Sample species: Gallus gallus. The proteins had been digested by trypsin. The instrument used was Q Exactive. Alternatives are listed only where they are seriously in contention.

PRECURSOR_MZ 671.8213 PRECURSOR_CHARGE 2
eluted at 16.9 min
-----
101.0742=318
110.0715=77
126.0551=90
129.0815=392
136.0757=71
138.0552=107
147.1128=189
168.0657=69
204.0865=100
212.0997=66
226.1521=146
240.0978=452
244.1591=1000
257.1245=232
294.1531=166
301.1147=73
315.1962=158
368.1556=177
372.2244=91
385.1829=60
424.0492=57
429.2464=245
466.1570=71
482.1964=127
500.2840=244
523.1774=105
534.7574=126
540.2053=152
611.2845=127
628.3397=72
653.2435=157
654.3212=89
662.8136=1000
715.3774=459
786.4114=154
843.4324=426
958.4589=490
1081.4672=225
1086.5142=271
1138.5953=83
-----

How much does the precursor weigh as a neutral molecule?
1341.628 Da, from (m/z − 1.00728) × 2.

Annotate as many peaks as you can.
147.1128 = y1+ +K | 372.2244 = y4+ +GAP | 429.2464 = y5+ +G | 500.2840 = y6+ +A | 628.3397 = y7+ +Q | 715.3774 = y8+ +S | 786.4114 = y9+ +A | 843.4324 = y10+ +G | 958.4589 = y11+ +D | 1086.5142 = y12+ +Q | 257.1245 = b2+ +QQ | 385.1829 = b3+ +Q | 534.7574 = y12-H2O++ | 240.0978 = b2-NH3+ | 368.1556 = b3-NH3+ | 482.1964 = b4-H2O+ | 540.2053 = b5-NH3+ | 1081.4672 = b12-H2O+ | 662.8136 = precursor-H2O++ | 301.1147 = QDG internal

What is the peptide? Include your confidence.
QQQDGASQAGGAPK (almost certain)

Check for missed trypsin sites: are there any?
The peptide contains none.

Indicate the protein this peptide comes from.
RNA-binding protein 15 (RBM15, A0A8V1ABA2), residues 769 to 782.